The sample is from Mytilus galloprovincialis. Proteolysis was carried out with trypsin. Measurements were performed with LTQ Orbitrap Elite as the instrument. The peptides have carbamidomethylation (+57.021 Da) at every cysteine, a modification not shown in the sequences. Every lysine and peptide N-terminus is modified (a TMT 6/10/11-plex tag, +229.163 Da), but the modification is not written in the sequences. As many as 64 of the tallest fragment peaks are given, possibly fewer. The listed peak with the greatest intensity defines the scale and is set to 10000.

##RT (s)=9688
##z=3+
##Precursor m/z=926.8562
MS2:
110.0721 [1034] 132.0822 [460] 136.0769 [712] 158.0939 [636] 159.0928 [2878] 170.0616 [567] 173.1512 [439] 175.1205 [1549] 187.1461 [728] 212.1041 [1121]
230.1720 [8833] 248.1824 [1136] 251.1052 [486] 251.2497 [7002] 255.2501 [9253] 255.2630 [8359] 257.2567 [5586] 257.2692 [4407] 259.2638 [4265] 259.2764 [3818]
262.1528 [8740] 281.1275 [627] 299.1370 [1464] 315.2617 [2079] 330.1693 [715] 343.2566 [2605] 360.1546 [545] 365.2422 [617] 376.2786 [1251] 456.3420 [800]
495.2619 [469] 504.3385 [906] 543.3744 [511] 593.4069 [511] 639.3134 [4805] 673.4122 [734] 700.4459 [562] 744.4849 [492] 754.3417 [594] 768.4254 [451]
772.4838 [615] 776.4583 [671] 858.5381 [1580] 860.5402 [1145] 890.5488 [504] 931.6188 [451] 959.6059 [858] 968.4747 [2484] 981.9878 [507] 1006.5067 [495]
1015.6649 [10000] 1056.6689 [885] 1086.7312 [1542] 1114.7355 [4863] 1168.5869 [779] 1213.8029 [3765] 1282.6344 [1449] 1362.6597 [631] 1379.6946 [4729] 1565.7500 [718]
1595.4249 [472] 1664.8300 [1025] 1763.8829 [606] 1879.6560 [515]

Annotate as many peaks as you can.
ion	m/z
immonium Y	136.0769
y_1-NH3	158.0939
immonium W	159.0928
y_1	175.1205
int PN	212.1041
intact tag	230.1720
y_2	262.1528
int PNS-H2O	281.1275
int PNS	299.1370
a_1	315.2617
int TID	330.1693
b_1	343.2566
y_3-NH3	360.1546
b_2	456.3420
b_3	543.3744
y_5	639.3134
int ISKD	673.4122
b_8(2+)	700.4459
y_6	754.3417
y_8	968.4747
b_5	1015.6649
a_6	1086.7312
b_6	1114.7355
y_10	1168.5869
b_7	1213.8029
y_11	1282.6344
y_12-NH3	1362.6597
y_12	1379.6946
y_13	1565.7500
y_14	1664.8300

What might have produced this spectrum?
IISKDVVWPNSITIDYVDSR [0.99]

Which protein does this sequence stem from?
Very low-density lipoprotein receptor (MGAL_10B034694, A0A8B6H6X5), residues 598 to 617; number of other genes with the same peptide: 1.